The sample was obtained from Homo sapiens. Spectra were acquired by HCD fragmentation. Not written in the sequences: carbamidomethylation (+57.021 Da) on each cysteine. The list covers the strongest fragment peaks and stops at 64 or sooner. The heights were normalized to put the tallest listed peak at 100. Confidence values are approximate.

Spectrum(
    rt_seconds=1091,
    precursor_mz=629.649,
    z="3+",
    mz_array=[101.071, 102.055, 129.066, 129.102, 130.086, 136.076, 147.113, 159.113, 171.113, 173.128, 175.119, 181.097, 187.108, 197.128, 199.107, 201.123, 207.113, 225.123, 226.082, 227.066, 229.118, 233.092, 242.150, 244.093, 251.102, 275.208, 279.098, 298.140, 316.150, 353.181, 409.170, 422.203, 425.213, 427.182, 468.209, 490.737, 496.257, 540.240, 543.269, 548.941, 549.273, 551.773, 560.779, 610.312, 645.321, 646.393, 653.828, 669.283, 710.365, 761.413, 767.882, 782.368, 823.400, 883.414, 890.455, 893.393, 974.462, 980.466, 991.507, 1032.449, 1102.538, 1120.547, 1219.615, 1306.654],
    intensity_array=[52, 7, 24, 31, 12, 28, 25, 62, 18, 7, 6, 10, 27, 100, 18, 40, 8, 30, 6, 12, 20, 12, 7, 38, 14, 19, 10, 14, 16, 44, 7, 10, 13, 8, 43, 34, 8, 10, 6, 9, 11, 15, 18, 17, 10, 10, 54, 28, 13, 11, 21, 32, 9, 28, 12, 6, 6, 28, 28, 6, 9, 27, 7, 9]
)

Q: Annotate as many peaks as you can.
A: y1+ 147.113, y2+ 275.208, y5+ 646.393, y6+ 761.413, y7+ 890.455, y8+ 991.507, y8++ 496.257, y9+ 1120.547, y9++ 560.779, y10+ 1219.615, y10++ 610.312, y11+ 1306.654, y11++ 653.828, y12++ 710.365, y13++ 767.882, b2+ 225.123, b3+ 353.181, b4+ 468.209, y1-H2O+ 129.102, y1-NH3+ 130.086, y9-H2O+ 1102.538, y9-H2O++ 551.773, y11-NH3++ 645.321, y14-NH3++ 823.400, b2-H2O+ 207.113, b9-NH3+ 980.466, a2+ 197.128, internal-SV-CO 159.113, internal-IS-CO 173.128, internal-SV 187.108, internal-IS 201.123, internal-DI 229.118, internal-IQ 242.150, internal-QD 244.093, internal-DIS-H2O 298.140, internal-DIS 316.150, imm. Q 101.071, imm. E 102.055

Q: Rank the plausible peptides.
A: (pyro)-QIQDISVETEDNKEKK
Estimated probability: 0.99
Close rivals: none in contention